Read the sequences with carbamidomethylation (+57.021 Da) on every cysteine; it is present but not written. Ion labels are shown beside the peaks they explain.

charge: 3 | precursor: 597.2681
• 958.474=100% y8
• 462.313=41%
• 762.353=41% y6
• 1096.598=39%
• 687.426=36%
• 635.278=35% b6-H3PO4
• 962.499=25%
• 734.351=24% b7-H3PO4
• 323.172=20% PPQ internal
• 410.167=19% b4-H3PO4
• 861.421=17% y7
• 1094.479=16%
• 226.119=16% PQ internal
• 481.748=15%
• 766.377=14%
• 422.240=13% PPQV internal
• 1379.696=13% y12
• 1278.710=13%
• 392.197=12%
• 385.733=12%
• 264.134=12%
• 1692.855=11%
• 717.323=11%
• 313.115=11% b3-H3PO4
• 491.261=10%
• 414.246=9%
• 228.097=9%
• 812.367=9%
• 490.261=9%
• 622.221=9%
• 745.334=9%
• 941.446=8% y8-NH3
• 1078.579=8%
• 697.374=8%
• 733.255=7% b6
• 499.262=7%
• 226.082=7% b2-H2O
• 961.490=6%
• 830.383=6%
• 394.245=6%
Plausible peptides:
  NES(ph)PPQVPVYNNSHK	0.90
Modified residues: phosphorylation on S3
Theoretical neutral mass: 1788.7832 Da
Matched intensity: 48%
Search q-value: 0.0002
Protein: CASP8-associated protein 2 (CASP8AP2, Q9UKL3)
Species: Homo sapiens
Neutral mass: 1788.782 Da
Residues whose order the peaks leave open: N1-S3, P4-Q6, Y10-K15

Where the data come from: Organism of origin: Homo sapiens. Digested with trypsin. Which instrument? Q Exactive HF-X. The software merged each recognised isotope cluster into one peak at charge 1.